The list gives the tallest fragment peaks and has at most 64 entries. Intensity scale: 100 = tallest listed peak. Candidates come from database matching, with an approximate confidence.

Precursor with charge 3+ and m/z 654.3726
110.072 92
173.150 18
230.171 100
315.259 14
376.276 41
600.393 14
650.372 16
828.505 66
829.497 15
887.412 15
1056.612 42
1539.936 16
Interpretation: (tmt)-LLGSLDIDHTQYK(tmt) (0.90)
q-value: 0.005
Neutral mass: 1960.096 Da
Residues the ladder does not order: L1-S4, L5-D6, I7-D8, H9-Y12
Peak labels: 230.171: cleaved tag, 110.072: H immonium, 828.505: b6, 1056.612: b8, 376.276: y1, 650.372: y3-NH3, 315.259: a1, 600.393: b4

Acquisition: The sample material stems from Danio rerio. Sample details: material: liver; time: 21 days exposure. Proteolysis was carried out with trypsin. MS/MS acquired on Q Exactive.